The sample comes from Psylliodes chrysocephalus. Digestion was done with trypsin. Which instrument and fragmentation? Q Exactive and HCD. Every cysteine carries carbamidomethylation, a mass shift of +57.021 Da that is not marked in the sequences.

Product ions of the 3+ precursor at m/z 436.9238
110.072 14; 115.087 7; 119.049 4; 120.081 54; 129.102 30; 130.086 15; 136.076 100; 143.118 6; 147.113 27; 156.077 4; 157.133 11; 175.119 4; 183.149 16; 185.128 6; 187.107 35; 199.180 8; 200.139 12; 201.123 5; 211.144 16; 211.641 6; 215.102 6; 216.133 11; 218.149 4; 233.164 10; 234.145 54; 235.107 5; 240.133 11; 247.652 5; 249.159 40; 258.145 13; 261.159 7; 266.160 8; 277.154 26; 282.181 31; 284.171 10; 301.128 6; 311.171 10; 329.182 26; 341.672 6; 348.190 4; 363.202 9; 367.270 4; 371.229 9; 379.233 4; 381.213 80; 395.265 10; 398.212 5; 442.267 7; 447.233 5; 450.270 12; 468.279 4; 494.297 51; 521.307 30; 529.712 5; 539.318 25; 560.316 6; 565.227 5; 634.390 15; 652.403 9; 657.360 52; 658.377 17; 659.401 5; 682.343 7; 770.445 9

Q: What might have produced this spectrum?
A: EKPLALYIFSK
Est. probability: 0.99
Next best: none

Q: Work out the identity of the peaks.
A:
- F immonium, 120.08
- y1-H2O+, 129.10
- y1-NH3+, 130.09
- Y immonium, 136.08
- y1+, 147.11
- int. LA-CO, 157.13
- int. PL-CO, 183.15
- int. LA, 185.13
- int. PL, 211.14
- y2-H2O+, 216.13
- y2+, 234.15
- int. FS, 235.11
- b2-H2O+, 240.13
- y4++, 247.65
- int. LY-CO, 249.16
- b2+, 258.15
- b5-H2O++, 261.16
- int. LY, 277.15
- int. PLA, 282.18
- y5++, 329.18
- int. ALY, 348.19
- y3-H2O+, 363.20
- y3+, 381.21
- int. PLAL, 395.27
- b4-H2O+, 450.27
- b4+, 468.28
- y4+, 494.30
- b5-H2O+, 521.31
- b5+, 539.32
- b6-H2O+, 634.39
- b6+, 652.40
- y5+, 657.36
- y6+, 770.45

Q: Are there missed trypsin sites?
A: Zero.

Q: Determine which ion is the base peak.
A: Peak at m/z 136.076, assigned Y immonium: the immonium ion of tyrosine.

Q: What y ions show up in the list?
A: y1, y2, y3, y4, y5 and y6.

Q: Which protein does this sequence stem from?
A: Aldehyde dehydrogenase (PSYICH_LOCUS11293, A0A9P0CZM6), residues 361 to 371.